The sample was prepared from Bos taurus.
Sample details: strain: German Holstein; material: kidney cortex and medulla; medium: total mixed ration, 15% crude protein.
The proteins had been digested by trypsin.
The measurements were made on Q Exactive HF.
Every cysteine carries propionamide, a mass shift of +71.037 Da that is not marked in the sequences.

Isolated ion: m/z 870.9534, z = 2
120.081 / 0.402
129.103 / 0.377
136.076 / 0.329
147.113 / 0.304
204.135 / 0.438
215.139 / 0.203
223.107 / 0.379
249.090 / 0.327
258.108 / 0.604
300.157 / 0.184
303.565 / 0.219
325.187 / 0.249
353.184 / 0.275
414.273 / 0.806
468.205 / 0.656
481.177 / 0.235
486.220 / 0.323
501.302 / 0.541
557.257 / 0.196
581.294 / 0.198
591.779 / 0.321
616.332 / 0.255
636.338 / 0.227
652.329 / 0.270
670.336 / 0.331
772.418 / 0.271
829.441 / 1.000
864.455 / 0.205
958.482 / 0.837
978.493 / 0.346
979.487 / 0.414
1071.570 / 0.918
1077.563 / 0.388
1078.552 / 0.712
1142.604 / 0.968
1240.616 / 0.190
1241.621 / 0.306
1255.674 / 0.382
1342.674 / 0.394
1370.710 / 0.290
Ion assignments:
* 147.11 = y1
* 204.14 = y2
* 414.27 = y4
* 501.30 = y5
* 616.33 = y6
* 772.42 = y8
* 829.44 = y9
* 958.48 = y10
* 1071.57 = y11
* 1142.60 = y12
* 1255.67 = y13
* 1370.71 = y14
* 258.11 = b3
* 486.22 = b5
* 670.34 = b7
* 1240.62 = b13
* 129.10 = y1-H2O
* 353.18 = b4-H2O
* 468.21 = b5-H2O
* 581.29 = b6-H2O
* 652.33 = b7-H2O
* 300.16 = ALD internal
Candidates, best first:
#1 EGALDLALEGGVDSPIGK	0.99
PTMs: none
Molecular formula: C75H125N19O28
Calculated monoisotopic mass: 1739.8941 Da
Precursor mass error: -1.1 ppm
Cleavages seen: 13 of 17
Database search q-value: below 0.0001
Species: Bos taurus